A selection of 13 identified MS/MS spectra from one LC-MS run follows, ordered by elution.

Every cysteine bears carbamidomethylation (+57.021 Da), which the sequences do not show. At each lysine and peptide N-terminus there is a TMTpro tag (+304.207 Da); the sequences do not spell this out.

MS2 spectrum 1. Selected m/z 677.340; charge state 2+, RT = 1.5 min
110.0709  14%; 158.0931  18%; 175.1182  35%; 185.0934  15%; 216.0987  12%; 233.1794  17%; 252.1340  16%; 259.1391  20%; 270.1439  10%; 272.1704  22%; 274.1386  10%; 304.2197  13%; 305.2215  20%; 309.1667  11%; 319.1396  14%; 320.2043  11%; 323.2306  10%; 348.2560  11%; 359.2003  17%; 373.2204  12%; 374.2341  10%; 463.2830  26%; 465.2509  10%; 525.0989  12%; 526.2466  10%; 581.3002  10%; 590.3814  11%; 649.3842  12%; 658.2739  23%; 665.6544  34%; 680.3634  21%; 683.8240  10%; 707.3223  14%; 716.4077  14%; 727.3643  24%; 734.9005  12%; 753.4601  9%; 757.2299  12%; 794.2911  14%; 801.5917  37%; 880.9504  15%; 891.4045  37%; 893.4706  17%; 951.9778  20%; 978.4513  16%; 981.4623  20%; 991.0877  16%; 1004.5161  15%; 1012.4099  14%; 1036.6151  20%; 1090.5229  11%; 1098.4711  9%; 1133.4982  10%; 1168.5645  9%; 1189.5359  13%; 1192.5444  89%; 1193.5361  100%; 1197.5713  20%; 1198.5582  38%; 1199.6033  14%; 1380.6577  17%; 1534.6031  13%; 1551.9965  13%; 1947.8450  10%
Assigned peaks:
* 175.1182 = y1
* 373.2204 = y3
* 707.3223 = y6
* 891.4045 = y8
* 463.2830 = b2
* 981.4623 = b7
* 158.0931 = y1-NH3
* 259.1391 = y2-NH3
* 348.2560 = a1
Top hit: ASPSCSSPTR - 90%

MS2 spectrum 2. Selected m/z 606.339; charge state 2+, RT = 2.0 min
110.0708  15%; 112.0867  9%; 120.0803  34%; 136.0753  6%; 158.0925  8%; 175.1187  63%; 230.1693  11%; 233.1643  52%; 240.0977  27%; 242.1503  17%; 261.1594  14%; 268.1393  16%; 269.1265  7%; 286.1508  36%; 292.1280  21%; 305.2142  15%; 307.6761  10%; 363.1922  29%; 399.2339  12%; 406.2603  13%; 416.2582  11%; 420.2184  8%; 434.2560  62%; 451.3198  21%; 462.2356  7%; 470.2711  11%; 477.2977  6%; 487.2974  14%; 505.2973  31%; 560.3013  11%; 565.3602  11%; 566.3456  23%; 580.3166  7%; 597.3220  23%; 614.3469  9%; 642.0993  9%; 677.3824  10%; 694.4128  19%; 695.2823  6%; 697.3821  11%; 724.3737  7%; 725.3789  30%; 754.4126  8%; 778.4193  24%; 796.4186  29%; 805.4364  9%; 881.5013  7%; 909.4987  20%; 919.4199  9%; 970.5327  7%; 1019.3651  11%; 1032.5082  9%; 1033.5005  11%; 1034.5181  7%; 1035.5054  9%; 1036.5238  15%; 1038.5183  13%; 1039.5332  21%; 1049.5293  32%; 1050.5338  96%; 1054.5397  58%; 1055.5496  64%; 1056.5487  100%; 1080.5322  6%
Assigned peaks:
* 175.1187 = y1
* 416.2582 = y3
* 487.2974 = y4
* 778.4193 = y6
* 434.2560 = b1
* 597.3220 = b2
* 725.3789 = b3
* 796.4186 = b4
* 909.4987 = b5
* 158.0925 = y1-NH3
* 286.1508 = y2-NH3
* 399.2339 = y3-NH3
* 470.2711 = y4-NH3
* 406.2603 = a1
* 697.3821 = a3
* 881.5013 = a5
* 112.0867 = Imm-R-NH3
* 136.0753 = Imm-Y
* 305.2142 = intact tag
Top hit: EYQALQR - 99%

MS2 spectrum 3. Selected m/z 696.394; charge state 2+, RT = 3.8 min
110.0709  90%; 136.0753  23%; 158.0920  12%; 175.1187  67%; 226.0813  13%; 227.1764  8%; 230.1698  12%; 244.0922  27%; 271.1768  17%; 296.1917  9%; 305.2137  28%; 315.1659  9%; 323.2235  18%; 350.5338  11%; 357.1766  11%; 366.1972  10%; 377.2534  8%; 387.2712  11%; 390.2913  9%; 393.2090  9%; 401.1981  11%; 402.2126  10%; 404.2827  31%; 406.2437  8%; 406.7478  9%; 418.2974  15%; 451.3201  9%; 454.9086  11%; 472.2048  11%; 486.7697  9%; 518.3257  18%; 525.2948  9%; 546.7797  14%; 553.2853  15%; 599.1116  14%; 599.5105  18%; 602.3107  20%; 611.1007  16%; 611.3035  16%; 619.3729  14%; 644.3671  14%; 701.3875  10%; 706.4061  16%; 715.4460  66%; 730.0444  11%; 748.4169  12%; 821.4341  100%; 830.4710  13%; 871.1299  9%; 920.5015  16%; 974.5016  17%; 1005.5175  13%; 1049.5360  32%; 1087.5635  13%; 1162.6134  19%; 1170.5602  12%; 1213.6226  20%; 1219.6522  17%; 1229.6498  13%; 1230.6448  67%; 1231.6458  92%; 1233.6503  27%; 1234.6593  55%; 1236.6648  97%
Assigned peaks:
* 175.1187 = y1
* 387.2712 = y3
* 644.3671 = y5
* 418.2974 = b1
* 619.3729 = b3
* 748.4169 = b4
* 1005.5175 = b6
* 158.0920 = y1-NH3
* 271.1768 = y2-NH3
* 1087.5635 = b7-NH3
* 305.2137 = intact tag
Top hit: LSNEQEVLR - 90%

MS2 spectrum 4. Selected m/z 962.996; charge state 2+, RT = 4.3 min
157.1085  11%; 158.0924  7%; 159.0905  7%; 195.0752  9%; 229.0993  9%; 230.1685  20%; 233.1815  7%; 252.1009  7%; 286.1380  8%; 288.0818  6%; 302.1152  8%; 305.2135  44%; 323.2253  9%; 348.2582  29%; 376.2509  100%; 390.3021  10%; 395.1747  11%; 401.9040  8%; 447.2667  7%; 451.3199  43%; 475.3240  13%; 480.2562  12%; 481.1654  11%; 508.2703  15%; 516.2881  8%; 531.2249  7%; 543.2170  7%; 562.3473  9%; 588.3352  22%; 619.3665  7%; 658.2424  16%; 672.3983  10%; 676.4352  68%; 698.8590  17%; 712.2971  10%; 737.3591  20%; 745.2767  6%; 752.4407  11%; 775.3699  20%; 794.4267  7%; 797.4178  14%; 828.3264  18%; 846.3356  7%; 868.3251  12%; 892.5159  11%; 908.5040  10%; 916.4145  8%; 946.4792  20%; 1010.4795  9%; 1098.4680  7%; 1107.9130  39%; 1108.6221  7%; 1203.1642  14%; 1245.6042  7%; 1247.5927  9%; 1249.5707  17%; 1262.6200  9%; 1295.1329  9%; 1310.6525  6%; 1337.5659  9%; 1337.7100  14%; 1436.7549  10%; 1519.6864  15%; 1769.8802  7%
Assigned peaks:
* 451.3199 = y1
* 676.4352 = y3
* 892.5159 = y5
* 775.3699 = y11 2+
* 376.2509 = b1
* 588.3352 = b3
* 1249.5707 = b9
* 562.3473 = y2-NH3
* 1262.6200 = y8-H2O
* 348.2582 = a1
* 159.0905 = Imm-W
* 305.2135 = intact tag
Top hit: APDGSWDSEPQK - 90%

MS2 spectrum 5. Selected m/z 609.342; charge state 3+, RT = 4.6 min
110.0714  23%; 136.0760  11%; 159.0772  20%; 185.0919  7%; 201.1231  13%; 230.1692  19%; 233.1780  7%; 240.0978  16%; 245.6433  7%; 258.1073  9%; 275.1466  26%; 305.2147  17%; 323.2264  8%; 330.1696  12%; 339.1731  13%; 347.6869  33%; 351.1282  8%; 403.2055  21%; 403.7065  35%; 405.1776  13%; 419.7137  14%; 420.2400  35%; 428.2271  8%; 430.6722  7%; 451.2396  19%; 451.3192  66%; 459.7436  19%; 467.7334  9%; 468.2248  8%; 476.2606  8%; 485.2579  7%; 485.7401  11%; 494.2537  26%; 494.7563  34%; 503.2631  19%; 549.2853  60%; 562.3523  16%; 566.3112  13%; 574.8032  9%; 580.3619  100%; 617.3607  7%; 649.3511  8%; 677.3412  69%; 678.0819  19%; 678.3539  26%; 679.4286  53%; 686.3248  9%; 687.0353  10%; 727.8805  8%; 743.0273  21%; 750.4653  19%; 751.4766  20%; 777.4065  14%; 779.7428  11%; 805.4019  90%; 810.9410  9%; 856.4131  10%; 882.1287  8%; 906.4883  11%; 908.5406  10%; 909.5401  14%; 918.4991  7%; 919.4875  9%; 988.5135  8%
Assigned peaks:
* 451.3192 = y1
* 580.3619 = y2
* 679.4286 = y3
* 750.4653 = y4
* 908.5406 = y6
* 420.2400 = b1
* 549.2853 = b2
* 677.3412 = b3
* 805.4019 = b4
* 562.3523 = y2-H2O
* 649.3511 = a3
* 777.4065 = a4
* 159.0772 = int. SA
* 201.1231 = int. IS
* 240.0978 = int. EQ-H2O
* 258.1073 = int. EQ
* 305.2147 = intact tag
Top hit: DEQQISAAVEK - 99%

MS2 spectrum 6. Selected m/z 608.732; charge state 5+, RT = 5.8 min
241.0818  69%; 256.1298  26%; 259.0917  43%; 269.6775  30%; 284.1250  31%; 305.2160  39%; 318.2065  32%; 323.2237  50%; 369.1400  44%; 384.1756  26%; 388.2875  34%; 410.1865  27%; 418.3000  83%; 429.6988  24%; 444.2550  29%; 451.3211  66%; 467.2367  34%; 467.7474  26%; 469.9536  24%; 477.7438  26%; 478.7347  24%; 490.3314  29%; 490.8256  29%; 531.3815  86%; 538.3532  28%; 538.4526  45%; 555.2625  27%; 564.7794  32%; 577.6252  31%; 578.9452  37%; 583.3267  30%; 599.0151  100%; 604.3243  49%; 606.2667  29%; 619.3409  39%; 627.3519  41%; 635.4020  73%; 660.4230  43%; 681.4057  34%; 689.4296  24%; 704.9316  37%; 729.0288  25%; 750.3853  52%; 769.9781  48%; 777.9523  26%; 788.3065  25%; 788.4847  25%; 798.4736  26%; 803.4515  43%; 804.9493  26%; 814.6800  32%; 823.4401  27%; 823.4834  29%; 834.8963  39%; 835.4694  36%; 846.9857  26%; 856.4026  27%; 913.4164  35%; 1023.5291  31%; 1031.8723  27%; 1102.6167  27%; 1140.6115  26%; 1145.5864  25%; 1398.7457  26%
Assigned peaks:
* 451.3211 = y1
* 538.3532 = y2
* 269.6775 = y2 2+
* 635.4020 = y3
* 318.2065 = y3 2+
* 469.9536 = y8 3+
* 418.3000 = b1
* 531.3815 = b2
* 660.4230 = b3
* 788.4847 = b4
* 803.4515 = y5-H2O
* 284.1250 = int. PGE
* 689.4296 = int. QAGK
* 305.2160 = intact tag
Top hit: ILEQEEEEEQAGKPGEPSK - 90%

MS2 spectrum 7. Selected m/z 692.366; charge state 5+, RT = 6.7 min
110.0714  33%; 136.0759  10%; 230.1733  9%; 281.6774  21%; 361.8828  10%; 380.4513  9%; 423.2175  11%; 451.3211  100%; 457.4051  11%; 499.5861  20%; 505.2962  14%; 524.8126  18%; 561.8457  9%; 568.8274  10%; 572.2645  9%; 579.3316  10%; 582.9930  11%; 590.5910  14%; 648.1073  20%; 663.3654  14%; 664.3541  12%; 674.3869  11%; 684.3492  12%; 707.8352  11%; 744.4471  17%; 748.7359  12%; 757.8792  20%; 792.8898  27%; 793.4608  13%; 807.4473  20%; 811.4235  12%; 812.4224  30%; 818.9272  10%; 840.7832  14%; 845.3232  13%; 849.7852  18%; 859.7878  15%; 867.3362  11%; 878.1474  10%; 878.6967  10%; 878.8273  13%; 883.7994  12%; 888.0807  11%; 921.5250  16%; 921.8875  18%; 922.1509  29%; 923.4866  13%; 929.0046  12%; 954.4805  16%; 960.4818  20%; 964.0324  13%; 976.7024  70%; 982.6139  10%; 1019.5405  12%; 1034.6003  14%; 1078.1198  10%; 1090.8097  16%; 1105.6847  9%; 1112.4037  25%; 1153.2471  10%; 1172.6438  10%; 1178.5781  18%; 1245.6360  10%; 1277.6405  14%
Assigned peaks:
* 451.3211 = y1
* 505.2962 = b2
* 663.3654 = b4
* 1277.6405 = b10
* 707.8352 = b11 2+
* 792.8898 = b13 2+
* 1019.5405 = b17 2+
* 849.7852 = b23 3+
* 281.6774 = y2-H2O 2+
* 929.0046 = y15-NH3 2+
* 964.0324 = y16-H2O 2+
* 110.0714 = Imm-H
Top hit: EASAAEEADVHVAVVVRPGNAGLTDDEK - 90%

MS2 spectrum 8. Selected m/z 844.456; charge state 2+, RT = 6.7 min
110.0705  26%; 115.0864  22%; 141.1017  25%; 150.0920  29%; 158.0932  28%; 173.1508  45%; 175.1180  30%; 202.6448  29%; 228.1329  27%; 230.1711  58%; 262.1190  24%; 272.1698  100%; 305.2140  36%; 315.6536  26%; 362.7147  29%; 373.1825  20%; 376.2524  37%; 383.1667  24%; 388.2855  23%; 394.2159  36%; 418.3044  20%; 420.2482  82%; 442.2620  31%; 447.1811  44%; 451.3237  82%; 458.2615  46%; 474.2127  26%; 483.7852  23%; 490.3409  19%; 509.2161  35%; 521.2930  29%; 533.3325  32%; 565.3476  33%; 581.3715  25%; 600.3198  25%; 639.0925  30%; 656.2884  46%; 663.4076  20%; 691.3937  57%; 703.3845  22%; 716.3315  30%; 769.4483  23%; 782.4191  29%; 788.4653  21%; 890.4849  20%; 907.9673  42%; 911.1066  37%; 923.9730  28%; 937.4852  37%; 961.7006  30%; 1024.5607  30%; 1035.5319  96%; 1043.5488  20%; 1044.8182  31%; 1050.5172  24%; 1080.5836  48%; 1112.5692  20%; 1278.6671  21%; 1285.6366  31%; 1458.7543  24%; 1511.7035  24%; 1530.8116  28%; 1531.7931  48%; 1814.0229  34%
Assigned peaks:
* 451.3237 = y1
* 782.4191 = y4
* 1024.5607 = y6
* 420.2482 = b1
* 533.3325 = b2
* 1035.5319 = b6
Top hit: DLMLEESDK - 99%

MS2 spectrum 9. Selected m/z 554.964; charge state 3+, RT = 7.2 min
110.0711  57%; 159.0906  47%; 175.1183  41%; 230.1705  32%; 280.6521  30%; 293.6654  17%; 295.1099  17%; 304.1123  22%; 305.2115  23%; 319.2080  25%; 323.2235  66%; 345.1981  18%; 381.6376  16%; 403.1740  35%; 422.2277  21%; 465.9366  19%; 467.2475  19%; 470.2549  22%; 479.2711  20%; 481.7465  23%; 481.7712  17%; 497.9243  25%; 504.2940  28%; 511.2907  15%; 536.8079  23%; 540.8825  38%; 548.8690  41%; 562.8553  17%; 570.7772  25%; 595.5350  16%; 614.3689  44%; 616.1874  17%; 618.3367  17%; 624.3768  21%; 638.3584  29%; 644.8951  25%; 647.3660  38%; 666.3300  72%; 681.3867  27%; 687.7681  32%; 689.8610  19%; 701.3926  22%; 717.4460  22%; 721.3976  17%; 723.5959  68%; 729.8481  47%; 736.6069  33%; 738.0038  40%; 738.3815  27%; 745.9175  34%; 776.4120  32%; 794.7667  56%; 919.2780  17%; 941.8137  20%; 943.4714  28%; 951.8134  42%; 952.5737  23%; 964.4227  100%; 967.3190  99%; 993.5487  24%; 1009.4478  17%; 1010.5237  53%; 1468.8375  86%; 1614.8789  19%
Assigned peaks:
* 175.1183 = y1
* 701.3926 = y6
* 647.3660 = b4
* 776.4120 = b5
* 159.0906 = Imm-W
Top hit: AVDGEWQIVGER - 90%

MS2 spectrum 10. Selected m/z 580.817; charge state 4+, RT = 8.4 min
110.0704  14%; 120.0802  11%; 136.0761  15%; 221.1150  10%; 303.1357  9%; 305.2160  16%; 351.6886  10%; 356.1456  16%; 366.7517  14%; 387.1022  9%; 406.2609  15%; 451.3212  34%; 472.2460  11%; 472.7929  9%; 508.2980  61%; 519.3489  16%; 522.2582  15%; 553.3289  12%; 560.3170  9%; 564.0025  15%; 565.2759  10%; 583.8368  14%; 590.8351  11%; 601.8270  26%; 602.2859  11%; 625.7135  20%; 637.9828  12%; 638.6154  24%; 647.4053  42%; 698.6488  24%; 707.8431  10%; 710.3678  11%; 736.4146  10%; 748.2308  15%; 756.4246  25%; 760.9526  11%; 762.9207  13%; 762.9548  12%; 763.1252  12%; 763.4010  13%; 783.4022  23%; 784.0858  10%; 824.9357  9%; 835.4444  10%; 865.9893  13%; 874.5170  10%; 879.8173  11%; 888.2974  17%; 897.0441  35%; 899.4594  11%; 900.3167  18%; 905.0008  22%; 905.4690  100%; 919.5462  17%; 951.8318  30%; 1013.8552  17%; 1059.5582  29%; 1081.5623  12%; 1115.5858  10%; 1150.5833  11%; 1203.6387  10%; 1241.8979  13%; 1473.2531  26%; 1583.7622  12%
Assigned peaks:
* 508.2980 = y4
* 736.4146 = y6
* 1150.5833 = y10
* 406.2609 = b1
* 519.3489 = b2
* 647.4053 = b3
* 110.0704 = Imm-H
* 305.2160 = intact tag
Top hit: TLQPSLPEEGVELDPHVR - 90%

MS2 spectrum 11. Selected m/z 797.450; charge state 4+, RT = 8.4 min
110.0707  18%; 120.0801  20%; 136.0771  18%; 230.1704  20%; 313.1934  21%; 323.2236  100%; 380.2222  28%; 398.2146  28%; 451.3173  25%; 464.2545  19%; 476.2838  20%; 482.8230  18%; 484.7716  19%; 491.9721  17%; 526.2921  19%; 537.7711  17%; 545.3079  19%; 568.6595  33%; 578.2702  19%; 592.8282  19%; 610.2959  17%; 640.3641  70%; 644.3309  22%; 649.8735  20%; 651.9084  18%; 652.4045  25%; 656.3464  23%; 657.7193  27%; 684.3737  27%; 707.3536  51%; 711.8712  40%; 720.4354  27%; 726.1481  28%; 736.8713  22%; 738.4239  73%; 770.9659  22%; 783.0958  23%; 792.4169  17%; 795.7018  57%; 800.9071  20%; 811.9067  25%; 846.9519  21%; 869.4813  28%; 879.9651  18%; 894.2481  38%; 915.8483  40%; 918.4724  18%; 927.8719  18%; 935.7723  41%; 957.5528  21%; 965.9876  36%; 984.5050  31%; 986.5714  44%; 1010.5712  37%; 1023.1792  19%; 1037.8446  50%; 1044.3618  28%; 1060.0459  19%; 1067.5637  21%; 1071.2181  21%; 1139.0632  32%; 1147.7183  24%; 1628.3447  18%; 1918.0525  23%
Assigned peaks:
* 451.3173 = y1
* 313.1934 = y3 2+
* 651.9084 = y9 2+
* 720.4354 = y10 2+
* 770.9659 = y11 2+
* 568.6595 = y12 3+
* 957.5528 = y14 2+
* 657.7193 = y15 3+
* 640.3641 = b3
* 984.5050 = b7-H2O
* 110.0707 = Imm-H
* 120.0801 = Imm-F
* 136.0771 = Imm-Y
* 652.4045 = y9 2+ 13C
Top hit: FSTFAGSITGPLYTHRPPITISSK - 90%

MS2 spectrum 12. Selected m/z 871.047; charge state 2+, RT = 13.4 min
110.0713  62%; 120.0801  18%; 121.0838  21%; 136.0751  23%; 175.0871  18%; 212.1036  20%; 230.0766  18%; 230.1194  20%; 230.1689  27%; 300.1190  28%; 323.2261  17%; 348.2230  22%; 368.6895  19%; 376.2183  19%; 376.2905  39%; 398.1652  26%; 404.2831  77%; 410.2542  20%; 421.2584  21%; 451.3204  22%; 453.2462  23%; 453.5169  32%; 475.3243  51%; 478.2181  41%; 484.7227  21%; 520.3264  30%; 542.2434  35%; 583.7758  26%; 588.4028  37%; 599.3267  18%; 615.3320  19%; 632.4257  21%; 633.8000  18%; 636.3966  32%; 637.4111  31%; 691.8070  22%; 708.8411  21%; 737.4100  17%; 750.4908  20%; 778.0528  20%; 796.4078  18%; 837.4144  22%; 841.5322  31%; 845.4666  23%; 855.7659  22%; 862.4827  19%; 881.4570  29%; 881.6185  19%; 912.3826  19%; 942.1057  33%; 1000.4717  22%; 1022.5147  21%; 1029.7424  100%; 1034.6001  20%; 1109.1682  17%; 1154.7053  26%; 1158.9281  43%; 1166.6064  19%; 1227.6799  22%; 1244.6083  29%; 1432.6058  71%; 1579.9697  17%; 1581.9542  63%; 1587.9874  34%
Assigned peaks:
* 451.3204 = y1
* 636.3966 = y4
* 404.2831 = b1
* 475.3243 = b2
* 588.4028 = b3
* 376.2905 = a1
* 120.0801 = Imm-F
Top hit: VAISLGFLGGAK - 90%

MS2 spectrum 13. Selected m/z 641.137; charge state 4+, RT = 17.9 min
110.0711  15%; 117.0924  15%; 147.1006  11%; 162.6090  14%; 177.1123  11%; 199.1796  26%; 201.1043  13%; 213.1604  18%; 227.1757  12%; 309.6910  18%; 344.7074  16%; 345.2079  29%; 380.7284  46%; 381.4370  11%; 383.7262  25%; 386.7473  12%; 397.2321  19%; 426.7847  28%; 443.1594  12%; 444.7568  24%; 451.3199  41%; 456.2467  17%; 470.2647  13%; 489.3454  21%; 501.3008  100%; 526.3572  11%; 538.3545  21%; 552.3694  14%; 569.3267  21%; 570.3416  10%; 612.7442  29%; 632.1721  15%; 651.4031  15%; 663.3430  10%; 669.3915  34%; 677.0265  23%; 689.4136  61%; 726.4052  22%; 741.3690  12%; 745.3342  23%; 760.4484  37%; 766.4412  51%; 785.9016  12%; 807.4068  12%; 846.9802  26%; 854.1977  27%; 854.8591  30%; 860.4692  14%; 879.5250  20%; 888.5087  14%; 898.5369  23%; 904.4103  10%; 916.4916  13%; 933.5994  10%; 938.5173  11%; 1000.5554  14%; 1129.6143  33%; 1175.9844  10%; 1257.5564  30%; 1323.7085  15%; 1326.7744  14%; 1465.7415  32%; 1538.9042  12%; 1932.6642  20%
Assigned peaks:
* 451.3199 = y1
* 538.3545 = y2
* 669.3915 = y3
* 766.4412 = y4
* 383.7262 = y4 2+
* 879.5250 = y5
* 689.4136 = b4
* 760.4484 = b5
* 888.5087 = b6
* 456.2467 = int. DVLQ
Top hit: ALEAAQIIIDVLQLPMSK - 90%

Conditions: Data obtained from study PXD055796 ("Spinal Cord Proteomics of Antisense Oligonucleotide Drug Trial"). Sample source (organism): Homo sapiens. Conditions of this sample: run type: fraction series; material: spinal cord tissue; extract: high-pH reversed-phase peptide fraction; fraction: 55. Cleavage enzyme: trypsin. Peptides were fragmented with HCD and the spectra were recorded on Orbitrap Astral.